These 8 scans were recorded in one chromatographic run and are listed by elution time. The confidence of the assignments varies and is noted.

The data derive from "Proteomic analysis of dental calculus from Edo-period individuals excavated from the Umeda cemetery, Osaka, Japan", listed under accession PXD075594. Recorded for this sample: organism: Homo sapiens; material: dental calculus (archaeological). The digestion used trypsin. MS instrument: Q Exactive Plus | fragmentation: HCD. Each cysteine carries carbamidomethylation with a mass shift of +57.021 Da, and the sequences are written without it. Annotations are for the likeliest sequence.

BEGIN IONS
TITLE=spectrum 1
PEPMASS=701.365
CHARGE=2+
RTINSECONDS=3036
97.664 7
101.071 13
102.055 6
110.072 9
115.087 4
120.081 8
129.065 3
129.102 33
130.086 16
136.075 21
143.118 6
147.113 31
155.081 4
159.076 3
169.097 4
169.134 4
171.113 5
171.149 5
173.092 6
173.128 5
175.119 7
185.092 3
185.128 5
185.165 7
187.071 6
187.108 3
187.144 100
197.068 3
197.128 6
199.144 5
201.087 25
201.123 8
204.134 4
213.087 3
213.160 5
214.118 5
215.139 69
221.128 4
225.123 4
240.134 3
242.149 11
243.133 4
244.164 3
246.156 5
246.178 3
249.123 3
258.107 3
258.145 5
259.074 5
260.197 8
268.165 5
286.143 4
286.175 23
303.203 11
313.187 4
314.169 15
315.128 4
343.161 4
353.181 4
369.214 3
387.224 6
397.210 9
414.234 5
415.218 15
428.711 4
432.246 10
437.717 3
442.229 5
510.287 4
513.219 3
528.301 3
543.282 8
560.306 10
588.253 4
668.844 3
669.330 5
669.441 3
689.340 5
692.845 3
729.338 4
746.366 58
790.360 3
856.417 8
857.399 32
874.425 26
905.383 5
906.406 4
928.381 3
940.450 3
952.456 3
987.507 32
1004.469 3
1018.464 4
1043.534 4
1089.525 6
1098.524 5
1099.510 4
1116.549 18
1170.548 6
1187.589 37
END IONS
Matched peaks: none
Top hit: unassigned

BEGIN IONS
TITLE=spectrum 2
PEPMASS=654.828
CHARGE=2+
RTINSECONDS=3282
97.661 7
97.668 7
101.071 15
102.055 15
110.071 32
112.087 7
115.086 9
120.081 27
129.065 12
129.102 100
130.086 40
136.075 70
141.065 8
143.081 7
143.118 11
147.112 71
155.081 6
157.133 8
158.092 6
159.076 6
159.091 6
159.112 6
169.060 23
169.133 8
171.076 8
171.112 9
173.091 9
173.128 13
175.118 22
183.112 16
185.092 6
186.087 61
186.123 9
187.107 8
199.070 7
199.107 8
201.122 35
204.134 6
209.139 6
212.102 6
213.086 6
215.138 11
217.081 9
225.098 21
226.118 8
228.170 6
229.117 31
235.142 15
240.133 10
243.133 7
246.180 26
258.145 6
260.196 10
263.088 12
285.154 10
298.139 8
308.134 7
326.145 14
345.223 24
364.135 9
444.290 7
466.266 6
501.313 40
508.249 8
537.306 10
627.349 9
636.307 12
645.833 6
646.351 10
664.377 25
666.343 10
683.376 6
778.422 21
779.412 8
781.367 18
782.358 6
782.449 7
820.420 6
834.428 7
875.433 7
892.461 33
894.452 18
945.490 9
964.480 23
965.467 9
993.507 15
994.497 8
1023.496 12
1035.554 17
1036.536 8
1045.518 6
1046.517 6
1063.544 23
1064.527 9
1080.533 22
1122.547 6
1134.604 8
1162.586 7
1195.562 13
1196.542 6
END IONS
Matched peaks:
immonium Q: 101.071
immonium E: 102.055
y1-H2O: 129.102
y1-NH3: 130.086
immonium Y: 136.075
y1: 147.112
a2: 158.092
b2-NH3: 169.060
b2: 186.087
y2-H2O: 228.170
y2: 246.180
b3: 285.154
y4: 466.266
y5: 537.306
y6: 666.343
y7: 781.367
y8: 894.452
y9: 1023.496
Top hit: GQVELDEAGYVK isolated at M+1, 0.99
PTMs: none | Cleavages seen: 9 of 11

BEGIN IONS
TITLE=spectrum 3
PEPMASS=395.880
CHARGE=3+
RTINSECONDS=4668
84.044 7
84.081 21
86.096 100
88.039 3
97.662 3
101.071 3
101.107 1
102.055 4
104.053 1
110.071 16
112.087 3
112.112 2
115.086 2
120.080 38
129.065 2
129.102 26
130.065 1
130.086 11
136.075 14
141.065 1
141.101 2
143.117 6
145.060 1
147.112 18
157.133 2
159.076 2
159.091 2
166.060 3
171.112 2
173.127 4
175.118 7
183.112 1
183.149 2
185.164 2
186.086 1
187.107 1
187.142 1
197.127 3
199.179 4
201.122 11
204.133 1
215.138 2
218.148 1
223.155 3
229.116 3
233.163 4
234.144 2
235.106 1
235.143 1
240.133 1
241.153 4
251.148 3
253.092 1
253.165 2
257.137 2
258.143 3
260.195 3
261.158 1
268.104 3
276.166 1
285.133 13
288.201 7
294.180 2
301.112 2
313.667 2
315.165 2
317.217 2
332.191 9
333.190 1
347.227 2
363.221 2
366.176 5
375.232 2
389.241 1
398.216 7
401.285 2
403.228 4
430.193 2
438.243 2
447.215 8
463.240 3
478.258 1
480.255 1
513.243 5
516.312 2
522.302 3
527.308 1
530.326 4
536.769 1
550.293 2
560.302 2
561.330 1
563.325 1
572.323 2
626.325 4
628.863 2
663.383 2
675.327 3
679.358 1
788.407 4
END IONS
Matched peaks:
immonium Q-NH3: 84.044
immonium K-NH3: 84.081
immonium L/I: 86.096
immonium D: 88.039
immonium Q: 101.071
immonium K: 101.107
immonium H: 110.071
immonium F: 120.080
y1-H2O: 129.102
y1-NH3: 130.086
y1: 147.112
int. GQ: 186.086
int. ID-CO: 201.122
int. HI-CO: 223.155
int. ID: 229.116
a2: 233.163
int. HI: 251.148
int. FH-CO: 257.137
y2-NH3: 258.143
b2: 261.158
int. FH: 285.133
int. N(+0.98)GQ: 301.112
b5²⁺: 313.667
y3-NH3: 315.165
y3: 332.191
int. HID: 366.176
b3: 398.216
y4-NH3: 430.193
y4: 447.215
y8²⁺: 463.240
int. FHID: 513.243
y9²⁺: 536.769
y5: 560.302
b5: 626.325
y6: 675.327
y7: 788.407
Top hit: LFHIDLN(+0.98)GQK, 0.99
PTMs: deamidation on N7 | Cleavages seen: 8 of 9

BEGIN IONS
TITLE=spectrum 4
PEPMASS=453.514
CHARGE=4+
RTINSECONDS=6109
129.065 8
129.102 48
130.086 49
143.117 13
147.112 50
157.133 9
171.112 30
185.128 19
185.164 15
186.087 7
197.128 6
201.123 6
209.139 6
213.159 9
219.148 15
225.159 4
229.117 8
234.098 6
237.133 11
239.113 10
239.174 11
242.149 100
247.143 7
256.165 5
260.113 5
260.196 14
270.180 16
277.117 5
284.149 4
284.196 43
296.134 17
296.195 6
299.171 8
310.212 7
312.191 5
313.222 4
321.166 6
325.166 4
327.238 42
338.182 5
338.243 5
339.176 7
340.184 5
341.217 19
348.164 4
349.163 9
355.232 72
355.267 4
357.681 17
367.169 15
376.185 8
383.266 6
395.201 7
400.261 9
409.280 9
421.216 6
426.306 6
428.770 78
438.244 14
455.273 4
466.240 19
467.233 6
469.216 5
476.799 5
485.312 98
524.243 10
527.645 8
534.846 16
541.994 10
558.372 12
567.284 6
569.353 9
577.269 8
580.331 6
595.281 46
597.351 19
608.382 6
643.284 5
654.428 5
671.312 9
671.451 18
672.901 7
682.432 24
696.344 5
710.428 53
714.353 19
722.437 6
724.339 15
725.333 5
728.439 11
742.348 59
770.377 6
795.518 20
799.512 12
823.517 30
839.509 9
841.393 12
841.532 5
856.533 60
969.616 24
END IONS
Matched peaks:
b2: 129.065
y1-H2O: 129.102
y1-NH3: 130.086
int. LG-CO: 143.117
y1: 147.112
int. AL-CO: 157.133
int. LG: 171.112
int. AL: 185.128
int. VL-CO: 185.164
int. GQ: 186.087
int. VE-CO: 201.123
int. HV-CO: 209.139
int. VL: 213.159
int. FV-CO: 219.148
int. VE: 229.117
int. HV: 237.133
int. TH: 239.113
int. QI: 242.149
int. FV: 247.143
int. AAL: 256.165
y2: 260.196
int. VLG: 270.180
int. EF: 277.117
int. GTH: 296.134
int. LGQ: 299.171
y3-H2O: 313.222
int. THV: 338.182
a4: 339.176
b4-H2O: 349.163
b4: 367.169
int. VEF: 376.185
int. GTHV: 395.201
y7²⁺: 400.261
b8²⁺: 421.216
y8²⁺: 428.770
a5: 438.244
int. GQIR: 455.273
b5: 466.240
y9-NH3²⁺: 476.799
y9²⁺: 485.312
y14³⁺: 527.645
y10²⁺: 534.846
y5: 558.372
a6: 567.284
b6-H2O: 577.269
y16³⁺: 580.331
b6: 595.281
y11²⁺: 608.382
y6-NH3: 654.428
y6: 671.451
y12²⁺: 672.901
a7: 714.353
y13²⁺: 722.437
b7-H2O: 724.339
b7: 742.348
y7: 799.512
y8-NH3: 839.509
y8: 856.533
y9: 969.616
Top hit: AGTHVEFVLGQIRAALK isolated at M+1, 0.99
PTMs: none | Cleavages seen: 14 of 16

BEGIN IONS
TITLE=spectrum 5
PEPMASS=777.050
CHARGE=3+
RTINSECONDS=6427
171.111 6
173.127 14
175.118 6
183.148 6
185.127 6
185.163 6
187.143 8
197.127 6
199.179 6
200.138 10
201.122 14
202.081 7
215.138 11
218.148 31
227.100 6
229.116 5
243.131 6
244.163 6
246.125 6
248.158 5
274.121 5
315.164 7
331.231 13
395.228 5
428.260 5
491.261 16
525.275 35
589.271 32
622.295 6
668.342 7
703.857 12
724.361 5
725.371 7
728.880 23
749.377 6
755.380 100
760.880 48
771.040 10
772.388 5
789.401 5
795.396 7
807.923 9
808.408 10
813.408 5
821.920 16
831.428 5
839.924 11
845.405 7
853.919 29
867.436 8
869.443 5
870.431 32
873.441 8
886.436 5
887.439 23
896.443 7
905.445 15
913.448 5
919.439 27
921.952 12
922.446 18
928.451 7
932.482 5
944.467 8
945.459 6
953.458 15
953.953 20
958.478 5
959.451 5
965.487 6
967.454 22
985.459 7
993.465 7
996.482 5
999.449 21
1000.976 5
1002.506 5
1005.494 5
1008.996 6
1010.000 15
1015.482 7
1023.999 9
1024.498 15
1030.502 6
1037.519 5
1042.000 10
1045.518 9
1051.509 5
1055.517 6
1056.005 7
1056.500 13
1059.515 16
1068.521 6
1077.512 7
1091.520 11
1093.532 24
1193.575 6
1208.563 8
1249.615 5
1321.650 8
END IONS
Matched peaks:
y2-H2O: 200.138
y2-NH3: 201.122
y2: 218.148
b4-NH3²⁺: 229.116
y3: 331.231
y4: 491.261
b5-CH4SO: 525.275
b5: 589.271
y5: 622.295
b12²⁺: 668.342
b13²⁺: 703.857
precursor-CH4SO³⁺: 755.380
b14²⁺: 760.880
precursor-NH3³⁺: 771.040
b15-NH3²⁺: 845.405
b15²⁺: 853.919
y15²⁺: 870.431
b16²⁺: 919.439
b9-CH4SO: 958.478
y8: 993.465
b17²⁺: 999.449
b18²⁺: 1056.005
b18²⁺ M+1: 1056.500
y19-H2O²⁺: 1077.512
b19²⁺: 1091.520
y10: 1193.575
Top hit: RLGM(+15.99)DGYRGISLANWMCLAK isolated at M+1, 0.99
PTMs: oxidation on M4 | Cleavages seen: 10 of 19

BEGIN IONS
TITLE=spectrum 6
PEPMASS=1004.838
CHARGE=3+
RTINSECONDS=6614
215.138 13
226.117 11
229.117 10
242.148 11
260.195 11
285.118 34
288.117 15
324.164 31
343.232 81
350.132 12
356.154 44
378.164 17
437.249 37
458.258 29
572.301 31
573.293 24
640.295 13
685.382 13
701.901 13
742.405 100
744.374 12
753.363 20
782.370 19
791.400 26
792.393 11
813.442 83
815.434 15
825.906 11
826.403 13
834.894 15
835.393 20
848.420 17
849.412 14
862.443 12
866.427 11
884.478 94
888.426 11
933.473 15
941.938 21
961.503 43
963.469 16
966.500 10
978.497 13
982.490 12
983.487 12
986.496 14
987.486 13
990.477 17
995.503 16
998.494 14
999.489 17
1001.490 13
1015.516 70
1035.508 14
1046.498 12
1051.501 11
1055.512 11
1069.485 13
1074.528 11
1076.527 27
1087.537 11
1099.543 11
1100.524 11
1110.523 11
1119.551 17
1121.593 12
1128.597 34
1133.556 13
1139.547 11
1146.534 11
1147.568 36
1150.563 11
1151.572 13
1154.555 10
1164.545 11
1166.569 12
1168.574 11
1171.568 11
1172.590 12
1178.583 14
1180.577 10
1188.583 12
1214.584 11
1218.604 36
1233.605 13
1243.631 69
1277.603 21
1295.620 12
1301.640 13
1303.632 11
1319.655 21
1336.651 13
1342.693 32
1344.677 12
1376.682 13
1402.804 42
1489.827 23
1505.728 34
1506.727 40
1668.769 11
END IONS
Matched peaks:
int. PAG: 226.117
int. LN(+0.98): 229.117
int. AGI: 242.148
int. TGE: 288.117
b3: 324.164
y3: 343.232
int. GEY: 350.132
int. YVD: 378.164
b4: 437.249
y4: 458.258
y5: 572.301
y6: 685.382
y7: 742.405
y14-H2O²⁺: 744.374
b16²⁺: 753.363
b8: 791.400
y8: 813.442
b17²⁺: 834.894
b17²⁺ M+1: 835.393
b9: 848.420
y9: 884.478
y17-NH3²⁺: 888.426
b19²⁺: 941.938
b10: 961.503
b20²⁺: 998.494
y10: 1015.516
b11: 1076.527
y11: 1128.597
b12: 1147.568
b24-H2O²⁺: 1154.555
b13: 1218.604
y12: 1243.631
b14-H2O: 1301.640
b14: 1319.655
y13: 1342.693
b15: 1376.682
b16: 1505.728
b16 M+1: 1506.727
b17: 1668.769
Top hit: VSHLPAGEGLN(+0.98)AATGEYVDLMAAGINDPVK isolated at M+2, 0.90
PTMs: deamidation on N11 | Cleavages seen: 22 of 29

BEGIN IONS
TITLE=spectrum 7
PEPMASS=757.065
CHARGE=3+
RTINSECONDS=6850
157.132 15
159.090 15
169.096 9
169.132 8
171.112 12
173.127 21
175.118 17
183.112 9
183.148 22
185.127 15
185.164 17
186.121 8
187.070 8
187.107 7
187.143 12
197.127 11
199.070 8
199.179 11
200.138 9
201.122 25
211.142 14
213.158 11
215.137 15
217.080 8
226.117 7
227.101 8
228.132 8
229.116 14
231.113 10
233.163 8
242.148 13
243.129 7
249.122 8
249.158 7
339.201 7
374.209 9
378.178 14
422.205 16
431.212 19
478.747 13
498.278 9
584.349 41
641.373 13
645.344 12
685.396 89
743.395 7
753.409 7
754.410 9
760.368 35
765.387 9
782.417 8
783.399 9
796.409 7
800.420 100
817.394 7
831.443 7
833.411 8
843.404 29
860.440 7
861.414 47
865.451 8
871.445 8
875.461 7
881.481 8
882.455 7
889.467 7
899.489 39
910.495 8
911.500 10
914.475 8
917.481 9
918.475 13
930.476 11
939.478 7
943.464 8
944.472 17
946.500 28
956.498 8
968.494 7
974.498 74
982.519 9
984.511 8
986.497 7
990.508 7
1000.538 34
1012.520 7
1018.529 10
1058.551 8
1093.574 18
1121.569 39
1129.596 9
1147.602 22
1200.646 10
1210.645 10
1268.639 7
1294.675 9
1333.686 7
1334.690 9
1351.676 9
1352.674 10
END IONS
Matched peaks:
int. IA-CO: 157.132
int. TV-CO: 173.127
y1: 175.118
int. TV-H2O: 183.112
int. PI-CO: 183.148
int. IA: 185.127
int. TL-CO: 187.143
int. TL-H2O: 197.127
int. DT-H2O: 199.070
int. TV: 201.122
int. PI: 211.142
int. TL: 215.137
int. DT: 217.080
int. FT-H2O: 231.113
int. IAG: 242.148
int. FT: 249.122
int. PIAG: 339.201
y4: 374.209
b9-H2O²⁺: 422.205
b9²⁺: 431.212
b10-H2O²⁺: 478.747
b6: 498.278
y6: 584.349
b7: 645.344
y7: 685.396
b8: 760.368
y8-H2O: 782.417
y8-NH3: 783.399
y8: 800.420
b9-H2O: 843.404
b9: 861.414
y9-H2O: 881.481
y9-NH3: 882.455
y9: 899.489
b18-NH3²⁺: 939.478
a10: 946.500
b10-H2O: 956.498
b10: 974.498
y10-H2O: 982.519
y10: 1000.538
a11: 1093.574
b11: 1121.569
y11-H2O: 1129.596
y11: 1147.602
b12: 1268.639
y12: 1294.675
b13-H2O: 1351.676
b13-H2O M+1: 1352.674
Top hit: RAAAAGFDTLFFTVDTPIAGAR isolated at M+1, 0.99
PTMs: none | Cleavages seen: 13 of 21

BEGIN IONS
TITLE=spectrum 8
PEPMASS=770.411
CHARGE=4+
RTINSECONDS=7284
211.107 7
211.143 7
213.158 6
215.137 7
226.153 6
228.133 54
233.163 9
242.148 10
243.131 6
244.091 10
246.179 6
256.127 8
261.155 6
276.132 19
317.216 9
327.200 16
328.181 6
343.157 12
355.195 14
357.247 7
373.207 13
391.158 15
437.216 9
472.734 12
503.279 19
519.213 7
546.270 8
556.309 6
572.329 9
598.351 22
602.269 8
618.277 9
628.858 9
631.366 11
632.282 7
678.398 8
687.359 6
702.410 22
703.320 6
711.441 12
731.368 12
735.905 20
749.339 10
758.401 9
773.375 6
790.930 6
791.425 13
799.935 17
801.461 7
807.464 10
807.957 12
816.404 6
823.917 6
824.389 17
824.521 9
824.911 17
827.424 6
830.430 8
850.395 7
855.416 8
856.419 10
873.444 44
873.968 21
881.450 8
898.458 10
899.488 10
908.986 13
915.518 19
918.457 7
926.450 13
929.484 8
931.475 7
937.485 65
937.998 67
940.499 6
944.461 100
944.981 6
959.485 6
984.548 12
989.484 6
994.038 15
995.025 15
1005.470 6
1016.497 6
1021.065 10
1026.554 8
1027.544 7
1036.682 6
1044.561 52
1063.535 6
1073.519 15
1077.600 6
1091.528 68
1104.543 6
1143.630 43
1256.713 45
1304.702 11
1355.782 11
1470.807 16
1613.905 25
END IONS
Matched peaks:
int. VL: 213.158
int. LT: 215.137
b3: 242.148
int. QD: 244.091
y2: 246.179
int. FQ: 276.132
y3: 317.216
int. QDV: 343.157
int. FQD: 391.158
b9²⁺: 437.216
b10²⁺: 472.734
y5: 503.279
b11²⁺: 546.270
y12²⁺: 628.858
y13²⁺: 678.398
b7: 687.359
y7: 702.410
b15-H2O²⁺: 731.368
y14²⁺: 735.905
b8: 758.401
y15-H2O²⁺: 790.930
y15-NH3²⁺: 791.425
y15²⁺: 799.935
b9-H2O: 855.416
b9-H2O M+1: 856.419
y17²⁺: 908.986
y9: 915.518
b10-H2O: 926.450
b10: 944.461
b19-NH3²⁺: 959.485
y19²⁺: 994.038
y10-H2O: 1026.554
y10-NH3: 1027.544
y10: 1044.561
a11: 1063.535
b11-H2O: 1073.519
b11: 1091.528
y11: 1143.630
y12: 1256.713
y13: 1355.782
y14: 1470.807
Top hit: AGLTKTDADAFLGAFQDVLVENVAKGEAVK isolated at M+1, 0.99
PTMs: none | Cleavages seen: 18 of 29